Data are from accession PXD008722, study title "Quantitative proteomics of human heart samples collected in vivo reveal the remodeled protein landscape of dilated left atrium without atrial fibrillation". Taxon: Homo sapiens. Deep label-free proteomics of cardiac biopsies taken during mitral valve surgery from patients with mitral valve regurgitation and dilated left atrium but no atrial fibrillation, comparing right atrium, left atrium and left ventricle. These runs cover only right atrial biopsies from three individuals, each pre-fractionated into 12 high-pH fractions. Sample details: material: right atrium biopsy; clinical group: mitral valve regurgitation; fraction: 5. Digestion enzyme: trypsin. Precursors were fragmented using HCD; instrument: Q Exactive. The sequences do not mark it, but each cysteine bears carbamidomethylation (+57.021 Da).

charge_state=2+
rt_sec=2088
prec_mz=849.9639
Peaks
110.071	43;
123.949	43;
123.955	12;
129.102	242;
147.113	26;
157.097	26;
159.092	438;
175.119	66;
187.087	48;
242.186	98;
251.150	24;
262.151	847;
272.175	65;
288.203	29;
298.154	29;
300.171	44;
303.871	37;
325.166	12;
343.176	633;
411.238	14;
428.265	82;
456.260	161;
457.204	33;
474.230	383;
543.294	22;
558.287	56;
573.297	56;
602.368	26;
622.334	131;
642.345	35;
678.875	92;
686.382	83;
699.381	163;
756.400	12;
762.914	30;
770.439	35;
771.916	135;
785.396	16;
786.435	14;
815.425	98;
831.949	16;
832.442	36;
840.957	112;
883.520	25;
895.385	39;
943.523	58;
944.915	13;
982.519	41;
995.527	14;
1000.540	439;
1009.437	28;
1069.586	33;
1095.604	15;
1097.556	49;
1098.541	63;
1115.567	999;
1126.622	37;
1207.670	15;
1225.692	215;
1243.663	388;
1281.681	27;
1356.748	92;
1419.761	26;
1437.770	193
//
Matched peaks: 175.119 [y1 +R]; 262.151 [y2 +S]; 474.230 [y4 +PD]; 573.297 [y5 +V]; 686.382 [y6 +L]; 815.425 [y7 +E]; 943.523 [y8 +K]; 1000.540 [y9 +G]; 1115.567 [y10 +N(+0.98)]; 558.287 [y10^2]; 1243.663 [y11 +K]; 622.334 [y11^2]; 1356.748 [y12 +L]; 678.875 [y12^2]; 771.916 [y13^2 +W]; 157.097 [b2 +GV]; 343.176 [b3 +W]; 456.260 [b4 +L]; 699.381 [b6 +KN(+0.98)]; 756.400 [b7 +G]; 1126.622 [b10 +KEL]; 1225.692 [b11 +V]; 1437.770 [b13 +PD]; 457.204 [y4-NH3]; 1097.556 [y10-H2O]; 1098.541 [y10-NH3]; 325.166 [b3-H2O]; 995.527 [b9-H2O]; 1419.761 [b13-H2O]; 129.102 [a2]; 428.265 [a4]; 840.957 [prec-H2O^2]; 242.186 [LK internal]; 272.175 [WL-CO internal]; 300.171 [WL internal]; 543.294 [WLKN(+0.98) internal]; 159.092 [imm W]
Shortlist:
  GVWLKN(+0.98)GKELVPDSR - 99%
Molecular formula: C76H123N21O23 | Calculated mass: 1697.9101 Da | Error: +1.9 ppm | Bonds covered: 12 of 14 | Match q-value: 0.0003 | Protein match: Myosin-binding protein C, cardiac-type (MYBPC3, Q14896)